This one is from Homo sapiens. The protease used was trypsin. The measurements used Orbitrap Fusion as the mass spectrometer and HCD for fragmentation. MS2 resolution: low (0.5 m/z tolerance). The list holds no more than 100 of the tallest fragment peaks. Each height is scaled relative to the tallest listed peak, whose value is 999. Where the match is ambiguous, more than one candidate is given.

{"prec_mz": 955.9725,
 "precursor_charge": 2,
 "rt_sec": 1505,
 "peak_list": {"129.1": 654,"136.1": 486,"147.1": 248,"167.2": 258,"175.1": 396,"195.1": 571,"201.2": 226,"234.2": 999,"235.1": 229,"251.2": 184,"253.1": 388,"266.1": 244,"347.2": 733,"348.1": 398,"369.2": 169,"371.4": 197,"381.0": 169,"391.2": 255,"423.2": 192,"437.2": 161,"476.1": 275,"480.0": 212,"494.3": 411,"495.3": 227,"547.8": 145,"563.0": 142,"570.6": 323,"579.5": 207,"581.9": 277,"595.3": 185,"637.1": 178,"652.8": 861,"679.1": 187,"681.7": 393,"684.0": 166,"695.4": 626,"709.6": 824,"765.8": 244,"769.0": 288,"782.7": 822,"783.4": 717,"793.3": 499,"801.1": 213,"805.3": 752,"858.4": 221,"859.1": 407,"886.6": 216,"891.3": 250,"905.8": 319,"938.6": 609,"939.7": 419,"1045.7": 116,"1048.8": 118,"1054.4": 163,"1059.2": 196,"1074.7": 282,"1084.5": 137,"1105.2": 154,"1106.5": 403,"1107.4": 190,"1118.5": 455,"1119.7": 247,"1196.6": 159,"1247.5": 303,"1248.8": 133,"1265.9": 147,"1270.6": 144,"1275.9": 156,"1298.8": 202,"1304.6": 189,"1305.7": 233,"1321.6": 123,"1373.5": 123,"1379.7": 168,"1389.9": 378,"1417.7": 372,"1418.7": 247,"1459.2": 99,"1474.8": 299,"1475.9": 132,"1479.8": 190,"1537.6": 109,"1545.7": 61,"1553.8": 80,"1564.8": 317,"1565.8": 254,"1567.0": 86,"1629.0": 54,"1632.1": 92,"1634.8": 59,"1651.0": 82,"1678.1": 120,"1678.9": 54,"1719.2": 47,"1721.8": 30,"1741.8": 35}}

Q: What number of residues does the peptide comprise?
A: Length: 18 residues.

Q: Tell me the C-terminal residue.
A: It is lysine (K).

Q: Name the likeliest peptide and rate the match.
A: GHAGNPRDPTDEGIFISK [0.99]

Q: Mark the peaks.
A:
147.1	y1
234.2	y2
347.2	y3
494.3	y4
793.3	y7
1106.5	y10
1474.8	y13
859.1	y16 2+
195.1	b2
266.1	b3
437.2	b5
805.3	b8
1118.5	b11
1247.5	b12
1304.6	b13
652.8	b13 2+
1417.7	b14
709.6	b14 2+
1564.8	b15
129.1	y1-H2O
1629.0	y15-NH3
167.2	a2
1107.4	y10 iso1
1119.7	b11 iso1
1418.7	b14 iso1
1475.9	y13 iso1
1565.8	b15 iso1